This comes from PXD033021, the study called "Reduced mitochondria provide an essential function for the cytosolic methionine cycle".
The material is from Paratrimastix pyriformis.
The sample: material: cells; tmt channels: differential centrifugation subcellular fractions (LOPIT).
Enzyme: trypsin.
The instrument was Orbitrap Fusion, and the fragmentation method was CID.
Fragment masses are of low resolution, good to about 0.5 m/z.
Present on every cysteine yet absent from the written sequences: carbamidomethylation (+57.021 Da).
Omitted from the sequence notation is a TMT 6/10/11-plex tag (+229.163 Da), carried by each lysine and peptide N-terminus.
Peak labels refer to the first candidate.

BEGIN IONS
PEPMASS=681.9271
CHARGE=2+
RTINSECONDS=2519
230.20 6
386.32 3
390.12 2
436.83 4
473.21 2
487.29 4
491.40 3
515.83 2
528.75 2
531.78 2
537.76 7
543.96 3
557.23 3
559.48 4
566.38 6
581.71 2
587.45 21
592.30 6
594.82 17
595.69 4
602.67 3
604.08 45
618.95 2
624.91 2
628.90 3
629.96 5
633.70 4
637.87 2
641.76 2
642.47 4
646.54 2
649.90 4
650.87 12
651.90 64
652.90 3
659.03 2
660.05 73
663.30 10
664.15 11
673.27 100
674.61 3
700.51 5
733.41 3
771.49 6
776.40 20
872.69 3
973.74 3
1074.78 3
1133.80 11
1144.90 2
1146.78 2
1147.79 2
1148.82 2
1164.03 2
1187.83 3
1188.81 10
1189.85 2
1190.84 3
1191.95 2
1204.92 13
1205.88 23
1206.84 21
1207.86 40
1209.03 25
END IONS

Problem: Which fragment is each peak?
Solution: 673.27 is parent-H2O++ | 587.45 is b1 | 776.40 is y8 | 594.82 is b8++ | 1188.81 is b8 | 663.30 is y7 | 771.49 is b3 | 592.30 is y6 | 700.51 is b2 | 559.48 is a1 | 872.69 is b4 | 973.74 is b5 | 1074.78 is b6 | 1189.85 is b8 M+1 | 473.21 is y5-H2O

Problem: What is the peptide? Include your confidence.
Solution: KLATTTGGR (0.99)